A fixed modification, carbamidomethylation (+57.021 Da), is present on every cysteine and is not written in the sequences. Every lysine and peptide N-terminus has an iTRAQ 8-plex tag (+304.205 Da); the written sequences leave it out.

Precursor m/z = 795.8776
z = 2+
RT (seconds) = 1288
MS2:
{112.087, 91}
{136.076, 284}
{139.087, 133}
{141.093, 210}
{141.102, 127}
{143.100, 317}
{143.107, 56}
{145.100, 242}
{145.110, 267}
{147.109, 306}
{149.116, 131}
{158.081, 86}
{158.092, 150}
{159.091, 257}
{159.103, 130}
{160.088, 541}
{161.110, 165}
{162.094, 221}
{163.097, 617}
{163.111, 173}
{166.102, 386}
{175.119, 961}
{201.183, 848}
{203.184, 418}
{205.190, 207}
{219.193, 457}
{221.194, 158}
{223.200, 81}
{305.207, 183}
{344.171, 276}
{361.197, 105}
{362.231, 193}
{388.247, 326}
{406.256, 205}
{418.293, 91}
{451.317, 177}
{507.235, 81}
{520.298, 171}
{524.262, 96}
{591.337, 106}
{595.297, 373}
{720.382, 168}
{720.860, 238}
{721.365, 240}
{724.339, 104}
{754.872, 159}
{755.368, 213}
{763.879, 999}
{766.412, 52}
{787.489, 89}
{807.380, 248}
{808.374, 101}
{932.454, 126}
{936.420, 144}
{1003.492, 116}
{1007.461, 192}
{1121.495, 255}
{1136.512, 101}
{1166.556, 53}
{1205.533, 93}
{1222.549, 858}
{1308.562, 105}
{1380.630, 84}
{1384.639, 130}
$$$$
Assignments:
y1 175.119
y2 361.197
y3 524.262
y4 595.297
y5 724.339
b1 406.256
b2 520.298
b3 591.337
b4 720.382
y1-NH3 158.092
y2-NH3 344.171
y3-NH3 507.235
y6-CH4SO 807.380
y7-CH4SO 936.420
y8-CH4SO 1007.461
y9-CH4SO 1121.495
b6-CH4SO 932.454
b7-CH4SO 1003.492
b8-CH4SO 1166.556
precursor-CH4SO 2+ 763.879
immonium R-NH3 112.087
immonium Y 136.076
immonium W 159.091
Potential peptides: {"TNAEM(ox)EAYWR": 0.99}
Elemental formula: C62[13C]7H103N18[15N]O22S; Error: -2.8 ppm; Bonds covered: 9 of 9; Protein match: Transketolase, central region (MAE_41400, B0JR93); Protein positions: 227-236; Protein's organism: Microcystis aeruginosa; Observed mass: 1589.741 Da

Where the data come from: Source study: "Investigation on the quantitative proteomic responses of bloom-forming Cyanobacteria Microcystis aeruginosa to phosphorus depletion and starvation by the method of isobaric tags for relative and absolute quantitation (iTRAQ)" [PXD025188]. The specimen is from Microcystis aeruginosa. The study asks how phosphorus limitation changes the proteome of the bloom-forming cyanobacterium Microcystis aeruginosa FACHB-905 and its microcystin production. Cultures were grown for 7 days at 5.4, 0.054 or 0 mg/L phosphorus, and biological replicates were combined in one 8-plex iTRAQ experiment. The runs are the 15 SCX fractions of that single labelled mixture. Experimental condition: strain: FACHB-905; material: cells; medium: BG-11 with varied phosphorus; time: 7 days; mixed conditions: phosphorus 5.4 mg/L (2 replicates), 0.054 mg/L (3 replicates), 0 mg/L (3 replicates); fraction: SCX fraction 5. Proteins were subjected to digestion with trypsin. Mass spectrometer: Q Exactive HF. Fragmentation method: HCD.